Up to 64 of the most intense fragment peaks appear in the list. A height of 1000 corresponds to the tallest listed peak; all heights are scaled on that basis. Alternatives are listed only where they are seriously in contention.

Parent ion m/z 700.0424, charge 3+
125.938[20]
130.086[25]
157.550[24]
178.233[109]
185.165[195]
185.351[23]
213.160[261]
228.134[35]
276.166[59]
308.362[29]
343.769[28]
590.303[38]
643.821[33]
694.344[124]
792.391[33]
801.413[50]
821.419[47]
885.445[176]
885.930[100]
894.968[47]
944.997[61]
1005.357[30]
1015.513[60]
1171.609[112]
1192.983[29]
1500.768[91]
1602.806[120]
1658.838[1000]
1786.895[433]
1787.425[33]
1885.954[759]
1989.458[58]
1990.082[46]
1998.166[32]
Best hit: LVVQGTITDRPPSESLETR
Estimated confidence: 0.99
Mods: none; Formula: C89H152N26O32; Mass error: -0.6 ppm; Intensity explained: 78%; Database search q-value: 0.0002; Observed mass: 2097.105 Da
Annotation:
125.938[20] <unknown>
130.086[25] <unknown>
157.550[24] <unknown>
178.233[109] <unknown>
185.165[195] <a2>
185.351[23] <unknown>
213.160[261] <b2>
228.134[35] <internal VQ>
276.166[59] <y2>
308.362[29] <unknown>
343.769[28] <unknown>
590.303[38] <unknown>
643.821[33] <y11(2+)>
694.344[124] <y12(2+)>
792.391[33] <unknown>
801.413[50] <y14(2+)>
821.419[47] <unknown>
885.445[176] <y16-17(2+)>
885.930[100] <unknown>
894.968[47] <unknown>
944.997[61] <unknown>
1005.357[30] <unknown>
1015.513[60] <y9>
1171.609[112] <y10>
1192.983[29] <unknown>
1500.768[91] <y13>
1602.806[120] <unknown>
1658.838[1000] <y15>
1786.895[433] <y16>
1787.425[33] <unknown>
1885.954[759] <y17>
1989.458[58] <unknown>
1990.082[46] <unknown>
1998.166[32] <unknown>

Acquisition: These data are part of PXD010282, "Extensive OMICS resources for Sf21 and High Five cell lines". The study's record names Spodoptera frugiperda and Trichoplusia ni. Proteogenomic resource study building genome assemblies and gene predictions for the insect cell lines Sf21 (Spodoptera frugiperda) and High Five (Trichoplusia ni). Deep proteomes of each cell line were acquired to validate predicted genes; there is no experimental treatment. Sample conditions: strain: High Five; material: cells; extract: tryptic peptides, high pH reversed-phase prefractionated; method: MaxQuant Andromeda peak list, HCD FTMS. The digest was prepared with trypsin. Fragment peaks have been charge-reduced to 1+ wherever their charge could be determined.